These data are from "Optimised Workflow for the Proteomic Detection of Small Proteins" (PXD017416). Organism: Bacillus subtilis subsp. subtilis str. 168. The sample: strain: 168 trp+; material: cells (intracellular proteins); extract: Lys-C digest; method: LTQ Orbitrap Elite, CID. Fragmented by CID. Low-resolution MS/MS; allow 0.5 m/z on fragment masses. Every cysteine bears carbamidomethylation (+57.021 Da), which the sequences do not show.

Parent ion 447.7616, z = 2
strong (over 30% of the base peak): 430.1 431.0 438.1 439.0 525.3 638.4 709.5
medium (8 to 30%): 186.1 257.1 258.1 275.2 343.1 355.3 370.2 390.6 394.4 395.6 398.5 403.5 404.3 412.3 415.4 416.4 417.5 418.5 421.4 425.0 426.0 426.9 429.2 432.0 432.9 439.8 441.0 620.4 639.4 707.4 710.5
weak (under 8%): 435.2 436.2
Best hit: NAALIHQK
Certainty: very high
Runners-up: none close
Modified residues: none
Molecular formula: C39H67N13O11
Mass error: +0.4 ppm
From protein: 4-hydroxy-tetrahydrodipicolinate synthase (dapA, Q04796)
Residues: 230-237
Protein's organism: Bacillus subtilis
Precursor neutral mass: 893.509 Da
Residues the ladder does not order: N1-A2, Q7-K8
Peak identities: 439.0 is parent-H2O++; 709.5 is y6+; 638.4 is y5+; 525.3 is y4+; 257.1 is b3+; 412.3 is y3+; 370.2 is b4+; 186.1 is b2+; 620.4 is b6+; 355.3 is y6++; 710.5 is y6+ iso1; 275.2 is y2+; 639.4 is y5+ iso1